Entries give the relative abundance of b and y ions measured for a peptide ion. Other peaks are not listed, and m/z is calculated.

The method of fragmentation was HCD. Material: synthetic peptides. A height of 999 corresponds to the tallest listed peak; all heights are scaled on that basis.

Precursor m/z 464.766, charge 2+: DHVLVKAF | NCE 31
166.086 340 y1
237.123 180 y2
253.093 999 b2
352.162 480 b3
365.218 210 y3
382.227 80 b7++
407.253 60 y7++
564.314 150 b5
577.371 80 y5
676.439 90 y6
763.446 30 b7

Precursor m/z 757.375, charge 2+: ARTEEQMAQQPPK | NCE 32
147.113 40 y1
228.146 10 b2
244.166 210 y2
341.218 999 y3
423.692 40 b7++
458.236 30 b4
459.211 60 b8++
469.277 30 y4
523.240 50 b9++
587.278 120 b5
597.336 20 y5
635.796 20 b11++
668.373 20 y6
715.337 60 b6
846.377 110 b7
917.415 140 b8
927.472 20 y8
1045.473 240 b9
1173.532 789 b10
1286.604 20 y11

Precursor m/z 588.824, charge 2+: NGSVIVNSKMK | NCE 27
147.113 250 y1
172.072 208 b2
259.104 208 b3
358.172 250 b4
459.776 42 y8++
471.256 83 b5
531.802 291 y10++
607.323 291 y5
706.392 624 y6
819.476 999 y7
918.544 458 y8
1005.576 83 y9

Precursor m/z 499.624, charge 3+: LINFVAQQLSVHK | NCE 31
147.113 270 y1
227.175 519 b2
284.172 340 y2
292.182 20 y5++
341.218 200 b3
356.211 10 y6++
383.240 90 y3
420.240 50 y7++
455.759 240 y8++
470.272 410 y4
488.287 110 b4
505.293 350 y9++
578.827 270 y10++
583.356 330 y5
587.355 60 b5
635.849 589 y11++
658.392 40 b6
692.391 140 y12++
711.415 270 y6
786.451 30 b7
839.473 260 y7
910.510 999 y8
914.509 20 b8
1009.579 370 y9
1156.647 30 y10

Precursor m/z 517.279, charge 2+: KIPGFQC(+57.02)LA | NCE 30
203.139 131 y2
242.186 416 b2
336.197 95 b6++
339.239 24 b3
363.170 83 y3
396.261 12 b4
416.213 250 b7++
472.755 95 b8++
491.228 59 y4
543.329 59 b5
671.388 119 b6
792.371 999 y7
831.418 357 b7
944.502 48 b8

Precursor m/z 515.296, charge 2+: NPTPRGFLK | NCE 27
147.113 250 y1
212.103 230 b2
260.197 50 y2
313.151 80 b3
359.224 20 y6++
385.701 20 b7++
409.748 210 y7++
442.243 50 b8++
458.274 999 y8++
464.287 20 y4
717.441 470 y6
770.394 80 b7
818.488 170 y7
883.478 240 b8
915.541 50 y8

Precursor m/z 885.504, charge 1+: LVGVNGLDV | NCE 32
118.086 25 y1
213.160 645 b2
233.113 215 y2
270.181 999 b3
346.197 51 y3
369.250 253 b4
403.219 76 y4
483.293 164 b5
517.262 240 y5
540.314 253 b6
616.330 63 y6
653.398 114 b7
673.352 101 y7
768.425 190 b8
772.420 89 y8

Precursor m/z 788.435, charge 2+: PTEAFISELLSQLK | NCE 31
147.113 80 y1
199.108 360 b2
260.197 70 y2
328.150 390 b3
388.255 90 y3
399.187 559 b4
475.287 350 y4
546.256 370 b5
588.372 210 y5
659.340 150 b6
701.456 180 y6
746.372 20 b7
830.498 140 y7
875.415 60 b8
917.530 999 y8
988.499 30 b9
1030.614 679 y9
1101.583 60 b10
1177.683 539 y10
1248.720 310 y11
1377.762 280 y12
1478.810 140 y13

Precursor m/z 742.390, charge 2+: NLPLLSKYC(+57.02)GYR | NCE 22
175.119 10 y1
228.134 80 b2
325.187 20 b3
438.271 30 b4
551.355 40 b5
555.234 10 y4
628.826 999 y10++
638.387 20 b6
685.368 40 y11++
718.298 60 y5
846.393 20 y6
933.425 90 y7
1046.509 40 y8
1159.593 10 y9
1256.646 140 y10

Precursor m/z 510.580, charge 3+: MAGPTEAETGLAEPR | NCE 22
203.085 638 b2
236.629 64 y4++
260.106 128 b3
272.172 553 y2
293.171 106 y5++
321.682 42 y6++
372.206 128 y7++
401.214 276 y3
472.251 999 y4
585.336 191 y5
587.249 85 b6
635.817 21 y12++
642.357 276 y6
658.286 42 b7
664.328 64 y13++
699.847 42 y14++
743.405 128 y7
787.329 85 b8
872.447 21 y8
888.377 21 b9
943.484 21 y9
945.398 170 b10
1058.482 21 b11

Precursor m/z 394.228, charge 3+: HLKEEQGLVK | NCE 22
147.113 999 y1
246.181 170 y2
251.150 240 b2
254.648 100 b4++
272.676 30 y5++
319.169 200 b5++
359.265 40 y3
379.245 40 b3
383.198 130 b6++
411.709 130 b7++
416.287 480 y4
465.766 270 y8++
468.251 929 b8++
508.288 50 b4
517.785 569 b9++
522.308 579 y9++
544.345 170 y5
637.330 50 b5
673.388 60 y6
802.430 80 y7
935.495 110 b8